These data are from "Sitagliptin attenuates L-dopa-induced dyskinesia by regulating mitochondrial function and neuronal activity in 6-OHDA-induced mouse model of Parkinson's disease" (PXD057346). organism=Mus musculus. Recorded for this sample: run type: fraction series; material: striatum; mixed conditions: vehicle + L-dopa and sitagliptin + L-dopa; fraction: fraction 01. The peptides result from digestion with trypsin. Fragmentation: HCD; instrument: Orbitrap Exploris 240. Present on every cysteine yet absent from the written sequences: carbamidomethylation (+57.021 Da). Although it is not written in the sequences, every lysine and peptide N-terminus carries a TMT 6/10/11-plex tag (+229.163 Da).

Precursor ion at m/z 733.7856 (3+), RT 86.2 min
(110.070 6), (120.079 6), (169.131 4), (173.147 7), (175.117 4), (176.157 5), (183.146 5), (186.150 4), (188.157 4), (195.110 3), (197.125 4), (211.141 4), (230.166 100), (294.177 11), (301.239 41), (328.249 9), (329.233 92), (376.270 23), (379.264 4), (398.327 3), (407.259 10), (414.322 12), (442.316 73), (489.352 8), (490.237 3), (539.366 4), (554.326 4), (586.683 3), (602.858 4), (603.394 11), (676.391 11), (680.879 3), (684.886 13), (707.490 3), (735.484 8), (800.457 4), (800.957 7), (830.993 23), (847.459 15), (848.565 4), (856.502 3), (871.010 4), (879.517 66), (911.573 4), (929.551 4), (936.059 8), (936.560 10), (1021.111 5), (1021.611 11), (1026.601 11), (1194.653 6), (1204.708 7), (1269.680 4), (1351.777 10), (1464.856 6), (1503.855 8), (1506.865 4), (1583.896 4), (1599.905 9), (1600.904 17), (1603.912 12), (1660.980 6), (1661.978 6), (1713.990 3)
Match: VLPPVIFKDENLK
P(correct): 0.99
Molecular formula: C96[13C]12H178N19[15N]3O25
Precursor error: -13.5 ppm
Cleavages seen: 10 of 12
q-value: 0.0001
Protein's organism: Mus musculus
Neutral mass: 2198.335 Da
Order taken from the database: P4-V5, D9-E10
Annotated peaks: 120.079 is F immonium, 169.131 is internal PV-CO, 183.146 is internal LP-CO, 195.110 is internal PP, 197.125 is internal PV, 211.141 is internal LP, 230.166 is tag ion, 294.177 is internal PPV, 301.239 is a1, 329.233 is b1, 376.270 is y1, 407.259 is internal LPPV, 414.322 is a2, 442.316 is b2, 489.352 is y2, 539.366 is b3, 554.326 is internal PPVIF, 586.683 is y11+++, 602.858 is y6++, 603.394 is y3, 676.391 is y7++, 707.490 is a5, 735.484 is b5, 830.993 is y10++, 847.459 is y5, 848.565 is b6, 871.010 is y11-NH3++, 879.517 is y11++, 911.573 is internal PPVIFK, 929.551 is internal PVIFKD, 936.059 is y12++, 936.560 is y12++ isotope, 1204.708 is y6, 1351.777 is y7, 1464.856 is y8, 1660.980 is y10, 1661.978 is y10 isotope